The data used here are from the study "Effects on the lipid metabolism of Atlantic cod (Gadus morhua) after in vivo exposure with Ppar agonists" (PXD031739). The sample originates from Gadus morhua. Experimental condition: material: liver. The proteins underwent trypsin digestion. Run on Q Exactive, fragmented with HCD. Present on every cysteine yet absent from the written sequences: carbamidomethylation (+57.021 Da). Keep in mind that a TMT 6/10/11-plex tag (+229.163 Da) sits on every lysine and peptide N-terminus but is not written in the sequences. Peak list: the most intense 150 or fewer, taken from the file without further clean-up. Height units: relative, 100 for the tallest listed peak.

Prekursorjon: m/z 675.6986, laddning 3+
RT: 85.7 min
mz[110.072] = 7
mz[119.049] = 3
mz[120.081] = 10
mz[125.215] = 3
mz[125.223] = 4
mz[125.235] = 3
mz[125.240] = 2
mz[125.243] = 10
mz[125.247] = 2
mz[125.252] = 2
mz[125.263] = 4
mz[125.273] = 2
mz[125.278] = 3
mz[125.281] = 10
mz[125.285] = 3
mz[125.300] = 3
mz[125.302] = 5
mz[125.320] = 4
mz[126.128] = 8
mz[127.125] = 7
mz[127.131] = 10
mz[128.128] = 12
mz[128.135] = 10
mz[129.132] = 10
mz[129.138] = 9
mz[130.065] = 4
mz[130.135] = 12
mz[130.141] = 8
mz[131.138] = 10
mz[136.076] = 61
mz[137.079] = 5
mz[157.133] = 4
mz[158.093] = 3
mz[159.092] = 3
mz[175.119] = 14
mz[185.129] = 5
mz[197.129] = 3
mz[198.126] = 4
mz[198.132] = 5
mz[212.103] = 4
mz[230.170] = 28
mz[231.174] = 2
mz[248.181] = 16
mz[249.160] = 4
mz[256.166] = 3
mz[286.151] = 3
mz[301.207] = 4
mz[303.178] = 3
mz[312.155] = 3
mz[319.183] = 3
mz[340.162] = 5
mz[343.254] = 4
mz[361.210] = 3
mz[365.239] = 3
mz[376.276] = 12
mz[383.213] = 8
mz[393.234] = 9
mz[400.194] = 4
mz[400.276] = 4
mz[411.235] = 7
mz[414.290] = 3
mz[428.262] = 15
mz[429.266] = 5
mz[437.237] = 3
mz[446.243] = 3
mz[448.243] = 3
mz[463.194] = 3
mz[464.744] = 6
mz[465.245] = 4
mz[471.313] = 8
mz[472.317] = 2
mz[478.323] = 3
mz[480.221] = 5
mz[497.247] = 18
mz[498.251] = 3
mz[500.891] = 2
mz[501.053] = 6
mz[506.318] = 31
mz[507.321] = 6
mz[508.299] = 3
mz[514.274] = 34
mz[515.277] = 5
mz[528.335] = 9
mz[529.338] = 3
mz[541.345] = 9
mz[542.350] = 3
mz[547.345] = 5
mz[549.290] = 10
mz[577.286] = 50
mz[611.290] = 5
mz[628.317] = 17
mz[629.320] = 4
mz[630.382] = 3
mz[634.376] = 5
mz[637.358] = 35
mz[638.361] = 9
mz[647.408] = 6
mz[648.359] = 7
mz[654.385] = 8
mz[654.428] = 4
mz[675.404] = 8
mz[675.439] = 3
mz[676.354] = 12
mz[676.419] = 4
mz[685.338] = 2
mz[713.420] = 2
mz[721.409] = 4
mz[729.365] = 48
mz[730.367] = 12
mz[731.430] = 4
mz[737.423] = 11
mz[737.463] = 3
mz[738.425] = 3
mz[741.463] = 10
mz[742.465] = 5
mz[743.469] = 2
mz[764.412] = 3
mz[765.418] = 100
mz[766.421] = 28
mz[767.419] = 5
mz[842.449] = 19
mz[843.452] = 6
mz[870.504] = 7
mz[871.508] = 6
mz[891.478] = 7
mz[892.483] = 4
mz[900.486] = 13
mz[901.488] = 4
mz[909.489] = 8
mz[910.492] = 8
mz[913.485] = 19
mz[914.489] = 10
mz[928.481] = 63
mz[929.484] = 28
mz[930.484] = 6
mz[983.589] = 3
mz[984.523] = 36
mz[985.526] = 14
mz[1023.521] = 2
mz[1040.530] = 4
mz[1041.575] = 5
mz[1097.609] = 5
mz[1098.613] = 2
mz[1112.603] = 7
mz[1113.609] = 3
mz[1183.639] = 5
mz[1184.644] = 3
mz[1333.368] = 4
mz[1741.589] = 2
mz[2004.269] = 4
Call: YIMQYIAAITNPNQR (confidence 0.99)
Mods: only the fixed ones
Chemical formula: C88[13C]4H146N23[15N]O25S
Monoisotopic mass: 2024.0716 Da
Precursor mass error: +1.2 ppm
Explained intensity: 65%
Backbone bonds with an ion: 13 of 14
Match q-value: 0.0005
Residues the ladder does not order: P12-N13
Matched peaks:
175.119: y1
303.178: y2
514.274: y4
628.317: y5
729.365: y6
842.449: y7
913.485: y8
984.523: y9
1097.609: y10
393.234: b1
506.318: b2
637.358: b3
765.418: b4
928.481: b5
1041.575: b6
1112.603: b7
1183.639: b8
158.093: y1-NH3
286.151: y2-NH3
400.194: y3-NH3
497.247: y4-NH3
611.290: y5-NH3
448.243: y8-H2O^2
365.239: a1
478.323: a2
737.423: a4
900.486: a5
157.133: internal-IA-CO
185.129: internal-IA
212.103: internal-NP
256.166: internal-IAA
340.162: internal-PNQ
136.076: immonium Y
230.170: cleaved tag
126.128: tag reporter
127.125: tag reporter
127.131: tag reporter
128.128: tag reporter
128.135: tag reporter
129.132: tag reporter
129.138: tag reporter
130.135: tag reporter
130.141: tag reporter
131.138: tag reporter
137.079: immonium Y 13C
231.174: cleaved tag 13C
498.251: y4-NH3 13C
507.321: b2 13C
515.277: y4 13C
629.320: y5 13C
638.361: b3 13C
730.367: y6 13C
738.425: a4 13C
766.421: b4 13C
767.419: b4 13C2
843.452: y7 13C
901.488: a5 13C
914.489: y8 13C
929.484: b5 13C
930.484: b5 13C2
985.526: y9 13C
1098.613: y10 13C
1113.609: b7 13C
1184.644: b8 13C
Further peaks fit a co-eluting peptide: LQYSTSMLESLLPGVR [z=3] - y4 428.262, b2 471.313, y5 541.345, b3 634.376, y6 654.428, b4 721.409, y7 741.463, y8 870.504, b6 909.489, y9 983.589, b7 1040.530